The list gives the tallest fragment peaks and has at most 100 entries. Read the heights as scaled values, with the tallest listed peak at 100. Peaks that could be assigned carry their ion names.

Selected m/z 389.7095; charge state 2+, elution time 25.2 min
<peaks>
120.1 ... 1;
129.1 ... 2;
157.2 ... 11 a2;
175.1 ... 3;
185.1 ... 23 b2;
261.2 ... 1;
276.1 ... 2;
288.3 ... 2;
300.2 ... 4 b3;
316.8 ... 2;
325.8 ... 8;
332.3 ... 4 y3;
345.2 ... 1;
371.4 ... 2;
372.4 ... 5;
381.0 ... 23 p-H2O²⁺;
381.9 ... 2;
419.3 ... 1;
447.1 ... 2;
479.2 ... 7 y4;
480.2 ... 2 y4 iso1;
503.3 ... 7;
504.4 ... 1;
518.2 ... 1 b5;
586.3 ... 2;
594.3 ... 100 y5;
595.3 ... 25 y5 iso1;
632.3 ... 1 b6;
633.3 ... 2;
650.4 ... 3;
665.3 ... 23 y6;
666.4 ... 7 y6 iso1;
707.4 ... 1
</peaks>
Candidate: IADFANK, probability 99%
Modified residues: none | Molecular formula: C35H55N9O11 | Calculated monoisotopic mass: 777.4021 Da | Backbone bonds with an ion: 6 of 6 | Neutral mass: 777.404 Da

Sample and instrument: Conditions of this sample: medium: YCFA medium. Digestion of the proteins employed trypsin. Acquired with CID fragmentation. Expect fragment mass errors of up to 0.5 m/z.